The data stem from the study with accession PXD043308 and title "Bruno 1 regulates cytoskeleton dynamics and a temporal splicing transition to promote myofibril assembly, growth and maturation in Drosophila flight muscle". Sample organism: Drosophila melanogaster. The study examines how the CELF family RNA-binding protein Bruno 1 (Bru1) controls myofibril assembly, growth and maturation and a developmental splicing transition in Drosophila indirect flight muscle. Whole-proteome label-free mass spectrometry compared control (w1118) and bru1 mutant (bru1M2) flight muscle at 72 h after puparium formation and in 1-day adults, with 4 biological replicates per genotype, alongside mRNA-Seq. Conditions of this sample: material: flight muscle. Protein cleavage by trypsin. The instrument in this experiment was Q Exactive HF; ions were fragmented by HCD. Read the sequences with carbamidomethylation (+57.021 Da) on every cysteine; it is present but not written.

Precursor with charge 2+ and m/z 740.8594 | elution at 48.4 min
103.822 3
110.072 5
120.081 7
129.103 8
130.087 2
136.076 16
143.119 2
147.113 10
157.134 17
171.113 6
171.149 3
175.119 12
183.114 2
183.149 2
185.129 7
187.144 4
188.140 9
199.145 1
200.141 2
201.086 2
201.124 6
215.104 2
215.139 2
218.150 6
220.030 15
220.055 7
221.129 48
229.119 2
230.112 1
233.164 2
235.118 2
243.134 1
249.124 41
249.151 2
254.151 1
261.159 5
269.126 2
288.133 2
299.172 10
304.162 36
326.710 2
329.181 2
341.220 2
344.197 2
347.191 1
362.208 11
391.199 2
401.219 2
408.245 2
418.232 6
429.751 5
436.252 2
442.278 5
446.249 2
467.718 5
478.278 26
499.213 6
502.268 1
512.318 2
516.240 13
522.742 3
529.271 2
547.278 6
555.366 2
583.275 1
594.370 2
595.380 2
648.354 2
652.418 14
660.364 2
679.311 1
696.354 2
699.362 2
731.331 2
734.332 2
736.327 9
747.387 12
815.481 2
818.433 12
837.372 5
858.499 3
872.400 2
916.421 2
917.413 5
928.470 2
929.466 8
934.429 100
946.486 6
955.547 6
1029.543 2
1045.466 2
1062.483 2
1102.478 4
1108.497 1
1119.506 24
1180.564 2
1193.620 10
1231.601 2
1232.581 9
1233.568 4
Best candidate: TFLGQPTGYPDER
Probability correct: 0.99
Lower-ranked matches: none found
PTMs: none | Formula: C66H97N17O22 | Matched intensity: 57% | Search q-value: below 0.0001 | From protein: RE74917p (tobi, Q9VBR6) | Position in protein: 240-252 | Organism: Drosophila melanogaster
Annotation:
175.119 → y(1)
304.162 → y(2)
516.240 → y(4)
679.311 → y(5)
736.327 → y(6)
837.372 → y(7)
934.429 → y(8)
467.718 → y(8)^2+
1062.483 → y(9)
1119.506 → y(10)
1232.581 → y(11)
249.124 → b(2)
362.208 → b(3)
499.213 → y(4)-17
916.421 → y(8)-18
917.413 → y(8)-17
1045.466 → y(9)-17
522.742 → y(9)-18^2+
1102.478 → y(10)-17
344.197 → b(3)-18
401.219 → b(4)-18
529.271 → b(5)-18
221.129 → a(2)
143.119 → int LG-28
171.113 → int LG
233.164 → int FL-28
261.159 → int FL
299.172 → int LGQ
120.081 → F immonium
136.076 → Y immonium
Looks chimeric with: ALDSM[+15.9949]QASLEAEAK, charge 2, m/z 740.35; its peaks: y(1) 147.113, b(2) 185.129, y(2) 218.150, y(3) 347.191, y(4) 418.232, y(7) 747.387, y(9) 946.486